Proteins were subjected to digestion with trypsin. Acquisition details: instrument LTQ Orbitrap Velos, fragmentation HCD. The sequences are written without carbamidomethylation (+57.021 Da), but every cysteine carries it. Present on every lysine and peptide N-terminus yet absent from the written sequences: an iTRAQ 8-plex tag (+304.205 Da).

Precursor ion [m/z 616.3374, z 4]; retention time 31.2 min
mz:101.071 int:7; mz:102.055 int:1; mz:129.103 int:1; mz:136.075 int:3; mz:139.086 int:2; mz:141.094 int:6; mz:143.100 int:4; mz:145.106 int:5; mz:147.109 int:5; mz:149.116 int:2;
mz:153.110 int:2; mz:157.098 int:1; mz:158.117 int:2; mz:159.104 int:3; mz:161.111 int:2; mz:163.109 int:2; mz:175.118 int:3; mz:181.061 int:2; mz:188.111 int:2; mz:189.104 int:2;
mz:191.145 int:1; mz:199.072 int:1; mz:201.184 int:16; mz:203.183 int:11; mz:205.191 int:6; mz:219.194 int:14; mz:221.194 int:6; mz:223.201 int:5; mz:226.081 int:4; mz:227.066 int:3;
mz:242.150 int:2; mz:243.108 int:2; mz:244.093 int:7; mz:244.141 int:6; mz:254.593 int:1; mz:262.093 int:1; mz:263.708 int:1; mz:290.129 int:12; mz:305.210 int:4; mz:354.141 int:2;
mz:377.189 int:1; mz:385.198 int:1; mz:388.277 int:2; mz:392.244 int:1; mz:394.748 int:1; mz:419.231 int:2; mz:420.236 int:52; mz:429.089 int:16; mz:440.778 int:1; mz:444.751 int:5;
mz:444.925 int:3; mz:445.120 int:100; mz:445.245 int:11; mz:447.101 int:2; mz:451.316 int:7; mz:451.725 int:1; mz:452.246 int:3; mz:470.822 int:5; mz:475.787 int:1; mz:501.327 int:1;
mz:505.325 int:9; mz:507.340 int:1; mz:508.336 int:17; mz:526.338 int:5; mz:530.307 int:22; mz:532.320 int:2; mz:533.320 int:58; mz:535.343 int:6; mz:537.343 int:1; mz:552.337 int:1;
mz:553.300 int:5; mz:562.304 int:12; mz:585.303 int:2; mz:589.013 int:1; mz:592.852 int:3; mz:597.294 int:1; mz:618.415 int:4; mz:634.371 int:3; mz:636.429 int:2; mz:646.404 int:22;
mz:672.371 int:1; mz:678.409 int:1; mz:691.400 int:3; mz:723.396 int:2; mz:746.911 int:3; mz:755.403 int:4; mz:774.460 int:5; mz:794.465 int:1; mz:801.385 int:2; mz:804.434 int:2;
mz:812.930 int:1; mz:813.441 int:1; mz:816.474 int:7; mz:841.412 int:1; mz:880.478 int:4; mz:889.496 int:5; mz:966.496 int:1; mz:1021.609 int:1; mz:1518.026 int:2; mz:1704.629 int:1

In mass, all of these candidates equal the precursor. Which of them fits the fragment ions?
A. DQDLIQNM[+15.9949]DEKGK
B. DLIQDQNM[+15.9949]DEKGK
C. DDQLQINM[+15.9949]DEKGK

Chosen: B (DLIQDQNM[+15.9949]DEKGK). Matching the b and y ions to the spectrum gives 8 for A, 11 for B and 7 for C.

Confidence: very strong, 99%
Fragment annotation:
451.32 y_1+ +K
508.34 y_2+ +G
470.82 y_3++ +K
535.34 y_4++ +E
592.85 y_5++ +D
723.40 y_7++ +NM[+15.9949]
420.24 b_1+ +D
533.32 b_2+ +L
646.40 b_3+ +I
774.46 b_4+ +Q
889.50 b_5+ +D
526.34 y_4-H2O++
691.40 y_7-CH4SO++
392.24 a_1+
505.33 a_2+
618.42 a_3+
101.07 immonium Q
102.06 immonium E
305.21 whole tag